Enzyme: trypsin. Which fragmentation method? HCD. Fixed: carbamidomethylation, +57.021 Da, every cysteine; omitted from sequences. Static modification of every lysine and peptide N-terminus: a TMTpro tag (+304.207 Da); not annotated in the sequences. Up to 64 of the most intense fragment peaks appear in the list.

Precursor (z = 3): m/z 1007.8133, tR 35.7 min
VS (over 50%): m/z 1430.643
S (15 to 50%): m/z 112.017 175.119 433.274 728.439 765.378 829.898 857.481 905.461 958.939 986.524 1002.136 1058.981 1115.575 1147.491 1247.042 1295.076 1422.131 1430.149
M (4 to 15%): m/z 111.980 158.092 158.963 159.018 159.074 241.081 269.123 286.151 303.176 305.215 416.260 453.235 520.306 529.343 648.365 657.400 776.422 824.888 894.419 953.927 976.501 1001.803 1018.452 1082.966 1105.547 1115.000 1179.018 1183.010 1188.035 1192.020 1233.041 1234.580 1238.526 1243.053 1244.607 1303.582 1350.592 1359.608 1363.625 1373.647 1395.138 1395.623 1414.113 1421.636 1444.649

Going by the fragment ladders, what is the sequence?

In neutral form, the 3+ precursor at m/z 1007.8133 has a mass of 3020.418 Da.

y ions read from the C-terminal end; the starting point is water plus a proton (19.018):
y1 175.119: +156.101 = R
y2 303.176: +128.057 = Q
y3 416.260: +113.084 = L/I
y4 529.343: +113.083 = L/I
y5 657.400: +128.057 = Q
y6 728.439: +71.039 = A
y7 857.481: +129.042 = E
y8 986.524: +129.043 = E
y9 1115.575: +129.051 = E
y10 1244.607: +129.032 = E
y11 1373.647: +129.040 = E
Spacing between the final y ion and MH+: 1647.78 = an open gap

b-ion ladder, read starting at the N-terminus, from a single proton (1.007):
b1 433.274: +432.267 = Q with the terminal +304.21
b2 520.306: +87.032 = S
b3 648.365: +128.059 = Q
b4 776.422: +128.057 = Q
b5 905.461: +129.039 = E
b6 976.501: +71.040 = A
b7 1105.547: +129.046 = E
b8 1234.580: +129.033 = E
b9 1363.625: +129.045 = E

The complement of y 1373.647 lies 285.16 from b 1363.625: a gap that fits E + R, or V + W (order open)

These steps get as far as QSQQEAEEE[gap 285.16]EEEEEAQLLQR, leaving the gaps open. Any L could be I.

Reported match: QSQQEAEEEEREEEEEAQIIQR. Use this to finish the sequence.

ER accounts for the 285.16 gap (calc. 285.144).
Whole peptide: calculated 3020.413 Da, measured 3020.418.

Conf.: 99%
Annotated peaks:
175.119	y1
303.176	y2
416.260	y3
529.343	y4
657.400	y5
728.439	y6
857.481	y7
986.524	y8
1115.575	y9
1244.607	y10
1373.647	y11
765.378	y12++
829.898	y13++
894.419	y14++
958.939	y15++
1058.981	y17++
1295.076	y21++
433.274	b1
520.306	b2
648.365	b3
776.422	b4
905.461	b5
976.501	b6
1105.547	b7
1234.580	b8
1363.625	b9
824.888	b11++
953.927	b13++
1018.452	b14++
1082.966	b15++
1147.491	b16++
1183.010	b17++
1247.042	b18++
1303.582	b19++
158.092	y1-NH3
286.151	y2-NH3
1179.018	y19-NH3++
1243.053	y20-NH3++
1238.526	b18-NH3++
1001.803	prec-H2O+++
1002.136	prec-NH3+++
305.215	whole tag